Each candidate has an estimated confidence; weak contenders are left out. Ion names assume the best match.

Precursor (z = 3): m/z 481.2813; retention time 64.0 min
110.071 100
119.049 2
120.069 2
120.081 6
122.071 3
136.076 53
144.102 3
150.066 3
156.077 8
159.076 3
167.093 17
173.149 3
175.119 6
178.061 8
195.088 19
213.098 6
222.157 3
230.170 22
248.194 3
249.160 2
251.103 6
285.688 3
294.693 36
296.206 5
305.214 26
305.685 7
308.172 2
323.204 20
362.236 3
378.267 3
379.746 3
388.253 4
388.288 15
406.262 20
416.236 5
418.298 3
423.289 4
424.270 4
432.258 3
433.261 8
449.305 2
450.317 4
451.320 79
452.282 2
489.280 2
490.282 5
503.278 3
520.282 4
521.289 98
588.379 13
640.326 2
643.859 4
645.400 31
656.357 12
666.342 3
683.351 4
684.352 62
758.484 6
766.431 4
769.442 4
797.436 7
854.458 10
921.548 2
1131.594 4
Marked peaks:
451.320: y1
588.379: y2
294.693: y2++
645.400: y3
323.204: y3++
758.484: y4
379.746: y4++
921.548: y5
406.262: b1
521.289: b2
684.352: b3
797.436: b4
854.458: b5
503.278: b2-H2O
666.342: b3-H2O
378.267: a1
656.357: a3
769.442: a4
167.093: int. GH-CO
195.088: int. GH
308.172: int. IGH
110.071: imm H
136.076: imm Y
305.214: cleaved tag
Top candidate: (tmtpro)-TN(deam)YIGHK(tmtpro)
Certainty: 99%
Chemical formula: C53[13C]14H106N12[15N]4O18
Mass error: -0.1 ppm
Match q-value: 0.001
From protein: Thrombospondin-1 (THBS1, P07996)
Taxon: Homo sapiens
Order taken from the database: none

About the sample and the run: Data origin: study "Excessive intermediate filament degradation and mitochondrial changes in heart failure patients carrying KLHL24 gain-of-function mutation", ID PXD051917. The specimen is from Homo sapiens. Digestion enzyme: trypsin. Mass spectrometer Orbitrap Exploris 480, fragmentation HCD.